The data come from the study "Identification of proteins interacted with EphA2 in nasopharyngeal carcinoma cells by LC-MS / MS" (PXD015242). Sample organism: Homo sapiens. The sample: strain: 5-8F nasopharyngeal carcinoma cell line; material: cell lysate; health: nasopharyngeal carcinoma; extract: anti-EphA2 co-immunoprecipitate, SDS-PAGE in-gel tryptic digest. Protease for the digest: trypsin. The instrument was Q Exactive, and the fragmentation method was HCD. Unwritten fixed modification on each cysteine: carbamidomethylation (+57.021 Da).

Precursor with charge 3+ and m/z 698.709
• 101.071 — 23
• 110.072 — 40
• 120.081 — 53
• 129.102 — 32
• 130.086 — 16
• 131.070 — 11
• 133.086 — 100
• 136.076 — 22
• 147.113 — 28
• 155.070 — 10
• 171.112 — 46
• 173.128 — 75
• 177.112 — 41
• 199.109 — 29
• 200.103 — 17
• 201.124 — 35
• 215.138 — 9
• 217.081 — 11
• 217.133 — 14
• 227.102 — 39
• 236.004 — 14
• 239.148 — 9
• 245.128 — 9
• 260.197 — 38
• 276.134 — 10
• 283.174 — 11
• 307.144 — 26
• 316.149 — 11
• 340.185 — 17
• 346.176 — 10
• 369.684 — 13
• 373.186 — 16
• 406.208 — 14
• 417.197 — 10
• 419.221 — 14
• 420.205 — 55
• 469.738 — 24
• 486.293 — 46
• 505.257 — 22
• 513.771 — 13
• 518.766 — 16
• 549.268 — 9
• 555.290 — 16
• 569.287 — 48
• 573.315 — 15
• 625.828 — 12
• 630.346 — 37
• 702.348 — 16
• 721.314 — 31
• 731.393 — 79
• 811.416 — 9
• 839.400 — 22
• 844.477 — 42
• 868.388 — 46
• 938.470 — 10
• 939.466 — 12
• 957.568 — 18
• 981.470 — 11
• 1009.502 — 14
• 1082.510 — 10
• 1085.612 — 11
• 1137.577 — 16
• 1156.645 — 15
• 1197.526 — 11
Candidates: {"QLVFNEILQAAYQLMVDV": 0.25, "other": 0.75}
Neutral mass: 2093.105 Da
Peak identities: 101.071 [a_1], 120.081 [Imm-F], 136.076 [Imm-Y], 844.477 [b_7], 938.470 [y_8], 1009.502 [y_9], 1085.612 [b_9], 1137.577 [y_10], 1156.645 [b_10]